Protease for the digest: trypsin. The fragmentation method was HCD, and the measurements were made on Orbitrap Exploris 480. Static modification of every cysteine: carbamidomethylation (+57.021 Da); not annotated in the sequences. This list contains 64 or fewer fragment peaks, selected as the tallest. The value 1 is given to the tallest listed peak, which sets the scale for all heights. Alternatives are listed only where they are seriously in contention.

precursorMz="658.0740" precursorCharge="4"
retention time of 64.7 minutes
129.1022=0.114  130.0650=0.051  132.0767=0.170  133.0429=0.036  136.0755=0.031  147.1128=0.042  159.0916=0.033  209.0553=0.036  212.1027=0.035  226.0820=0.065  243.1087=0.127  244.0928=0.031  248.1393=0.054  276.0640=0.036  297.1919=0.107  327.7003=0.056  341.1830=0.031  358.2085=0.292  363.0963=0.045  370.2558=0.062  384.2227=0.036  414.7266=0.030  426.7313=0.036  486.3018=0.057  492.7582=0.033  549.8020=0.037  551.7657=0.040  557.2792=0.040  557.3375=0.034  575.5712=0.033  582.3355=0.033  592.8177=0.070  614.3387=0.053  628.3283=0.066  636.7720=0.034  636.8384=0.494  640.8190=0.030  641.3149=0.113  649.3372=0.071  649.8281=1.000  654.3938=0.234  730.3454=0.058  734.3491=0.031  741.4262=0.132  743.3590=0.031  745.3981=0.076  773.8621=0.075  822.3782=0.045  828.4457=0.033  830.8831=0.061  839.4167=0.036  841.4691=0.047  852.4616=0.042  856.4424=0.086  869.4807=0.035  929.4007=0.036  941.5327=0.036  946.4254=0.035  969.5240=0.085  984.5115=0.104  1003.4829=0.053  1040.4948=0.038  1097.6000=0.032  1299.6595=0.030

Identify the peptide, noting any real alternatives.
NQSARWLLNSCDSLDQSPAKPNK
Match probability: 99%
Also possible: nothing close

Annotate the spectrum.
[(129.1022, "y1-H2O"), (133.0429, "immonium C(cam)"), (147.1128, "y1"), (159.0916, "immonium W"), (212.1027, "int PN"), (226.0820, "b2-NH3"), (243.1087, "b2"), (244.0928, "int DQ"), (276.0640, "int CD"), (297.1919, "int PAK"), (327.7003, "y6++"), (341.1830, "y3-NH3"), (358.2085, "y3"), (363.0963, "int SCD"), (384.2227, "int SPAK"), (426.7313, "y8-NH3++"), (486.3018, "y4"), (492.7582, "y9++"), (557.2792, "b5"), (557.3375, "y5"), (592.8177, "y11++"), (654.3938, "y6"), (730.3454, "y13++"), (741.4262, "y7"), (743.3590, "b6"), (773.8621, "y14++"), (822.3782, "y15-NH3++"), (828.4457, "a7"), (830.8831, "y15++"), (839.4167, "b7-NH3"), (852.4616, "y8-NH3"), (856.4424, "b7"), (869.4807, "y8"), (941.5327, "a8"), (969.5240, "b8"), (984.5115, "y9"), (1097.6000, "y10"), (1299.6595, "y12")]

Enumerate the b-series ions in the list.
b2, b5, b6, b7 and b8.

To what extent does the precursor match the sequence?
With a calculated m/z of 658.0751, the error comes to -1.7 ppm.

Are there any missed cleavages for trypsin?
1 missed, following R5.

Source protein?
Rho guanine nucleotide exchange factor 7 isoform X2 (LOC113501504, A0A7E5WCM9), residues 444 to 466.